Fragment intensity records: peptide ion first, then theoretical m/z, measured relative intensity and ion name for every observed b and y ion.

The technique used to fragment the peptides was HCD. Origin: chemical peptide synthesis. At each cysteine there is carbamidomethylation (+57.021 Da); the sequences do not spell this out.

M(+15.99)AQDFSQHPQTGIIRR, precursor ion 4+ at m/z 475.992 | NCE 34
(175.119 m/z, 328) y1
(219.080 m/z, 59) b2
(314.194 m/z, 100) y8^3
(347.138 m/z, 26) b3
(358.232 m/z, 25) y6^2
(359.881 m/z, 72) y9^3
(422.262 m/z, 57) y7^2
(431.578 m/z, 74) y11^3
(470.788 m/z, 999) y8^2
(480.600 m/z, 47) y12^3
(518.943 m/z, 58) y13^3
(539.317 m/z, 188) y9^2
(603.347 m/z, 55) y10^2
(646.863 m/z, 246) y11^2
(715.457 m/z, 23) y6
(720.397 m/z, 153) y12^2
(777.910 m/z, 122) y13^2

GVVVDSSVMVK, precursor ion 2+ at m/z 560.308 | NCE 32
(147.113 m/z, 64) y1
(157.097 m/z, 340) b2
(246.181 m/z, 81) y2
(256.166 m/z, 504) b3
(355.234 m/z, 29) b4
(377.222 m/z, 178) y3
(432.728 m/z, 9) y8^2
(476.290 m/z, 40) y4
(482.263 m/z, 14) y9^2
(563.322 m/z, 72) y5
(650.354 m/z, 285) y6
(765.381 m/z, 999) y7
(864.450 m/z, 889) y8
(963.518 m/z, 358) y9

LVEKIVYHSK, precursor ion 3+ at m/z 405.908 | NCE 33
(147.113 m/z, 743) y1
(213.160 m/z, 419) b2
(234.145 m/z, 561) y2
(437.761 m/z, 361) y7^2
(470.297 m/z, 259) b4
(502.282 m/z, 309) y8^2
(534.267 m/z, 923) y4
(551.816 m/z, 410) y9^2
(583.381 m/z, 114) b5
(633.336 m/z, 947) y5
(746.420 m/z, 999) y6
(874.515 m/z, 264) y7

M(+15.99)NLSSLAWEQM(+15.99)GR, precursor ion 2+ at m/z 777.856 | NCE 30
(175.119 m/z, 103) y1
(232.140 m/z, 93) y2
(262.086 m/z, 999) b2
(375.170 m/z, 522) b3
(462.202 m/z, 85) b4
(507.234 m/z, 102) y4
(636.277 m/z, 346) y5
(733.355 m/z, 55) b7
(822.356 m/z, 390) y6
(893.393 m/z, 424) y7
(1006.477 m/z, 273) y8
(1093.510 m/z, 267) y9
(1180.542 m/z, 684) y10
(1293.626 m/z, 74) y11

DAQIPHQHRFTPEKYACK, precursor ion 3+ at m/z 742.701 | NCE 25
(147.113 m/z, 51) y1
(187.071 m/z, 56) b2
(307.143 m/z, 33) y2
(315.130 m/z, 349) b3
(428.214 m/z, 88) b4
(666.334 m/z, 56) b11^2
(714.860 m/z, 29) b12^2
(718.859 m/z, 58) y11^2
(782.888 m/z, 23) y12^2
(790.384 m/z, 21) b7
(843.429 m/z, 23) b14^2
(851.418 m/z, 37) y13^2
(895.434 m/z, 42) y7
(899.944 m/z, 999) y14^2
(956.486 m/z, 96) y15^2
(1020.515 m/z, 36) y16^2
(1040.495 m/z, 26) b17^2

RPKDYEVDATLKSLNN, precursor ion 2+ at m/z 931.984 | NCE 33
(247.104 m/z, 254) y2
(254.161 m/z, 187) b2
(497.283 m/z, 401) b4
(588.288 m/z, 222) b10^2
(708.878 m/z, 205) b12^2
(752.394 m/z, 999) b13^2
(808.936 m/z, 475) b14^2
(865.957 m/z, 250) b15^2
(1003.484 m/z, 708) b8
(1074.521 m/z, 247) b9
(1175.569 m/z, 306) b10
(1288.653 m/z, 848) b11
(1416.748 m/z, 326) b12

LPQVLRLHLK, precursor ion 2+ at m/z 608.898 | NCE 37
(147.113 m/z, 308) y1
(211.144 m/z, 126) b2
(260.197 m/z, 260) y2
(339.203 m/z, 42) b3
(397.256 m/z, 79) y3
(438.271 m/z, 61) b4
(479.303 m/z, 284) b8^2
(503.830 m/z, 122) y8^2
(510.340 m/z, 53) y4
(535.845 m/z, 52) b9^2
(551.355 m/z, 21) b5
(552.356 m/z, 999) y9^2
(666.441 m/z, 113) y5
(707.456 m/z, 162) b6
(779.525 m/z, 265) y6
(820.540 m/z, 80) b7
(878.593 m/z, 463) y7
(957.599 m/z, 260) b8
(1006.652 m/z, 518) y8
(1070.683 m/z, 42) b9
(1103.705 m/z, 150) y9

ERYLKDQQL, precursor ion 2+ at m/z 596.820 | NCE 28
(132.102 m/z, 47) y1
(260.160 m/z, 324) y2
(286.151 m/z, 214) b2
(388.219 m/z, 132) y3
(403.214 m/z, 108) b6^2
(449.214 m/z, 103) b3
(467.243 m/z, 344) b7^2
(503.246 m/z, 96) y4
(531.272 m/z, 760) b8^2
(532.298 m/z, 586) y8^2
(562.298 m/z, 999) b4
(631.341 m/z, 230) y5
(690.393 m/z, 702) b5
(744.425 m/z, 52) y6
(805.420 m/z, 808) b6
(907.488 m/z, 119) y7
(933.479 m/z, 694) b7

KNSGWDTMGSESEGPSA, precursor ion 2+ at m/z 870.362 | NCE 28
(177.087 m/z, 91) y2
(243.145 m/z, 40) b2
(274.140 m/z, 999) y3
(331.161 m/z, 743) y4
(460.204 m/z, 134) y5
(547.236 m/z, 181) y6
(573.278 m/z, 185) b5
(688.305 m/z, 278) b6
(733.796 m/z, 84) b14^2
(782.323 m/z, 58) b15^2
(789.353 m/z, 170) b7
(820.332 m/z, 104) y9
(920.393 m/z, 342) b8
(951.372 m/z, 87) y10
(977.415 m/z, 70) b9
(1064.447 m/z, 108) b10
(1193.489 m/z, 169) b11
(1280.521 m/z, 121) b12
(1409.564 m/z, 199) b13
(1466.585 m/z, 192) b14

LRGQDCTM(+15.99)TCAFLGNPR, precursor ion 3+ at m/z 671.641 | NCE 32
(175.119 m/z, 137) y1
(270.192 m/z, 63) b2
(272.172 m/z, 278) y2
(285.653 m/z, 23) b5^2
(386.215 m/z, 91) y3
(416.193 m/z, 28) b7^2
(443.236 m/z, 999) y4
(455.272 m/z, 97) b4
(489.710 m/z, 80) b8^2
(540.234 m/z, 105) b9^2
(556.320 m/z, 770) y5
(570.299 m/z, 239) b5
(620.249 m/z, 52) b10^2
(655.768 m/z, 44) b11^2
(703.389 m/z, 851) y6
(730.330 m/z, 139) b6
(774.426 m/z, 692) y7
(831.378 m/z, 205) b7
(934.456 m/z, 332) y8
(978.413 m/z, 120) b8
(1035.504 m/z, 253) y9
(1079.461 m/z, 44) b9
(1239.491 m/z, 26) b10
(1310.529 m/z, 50) b11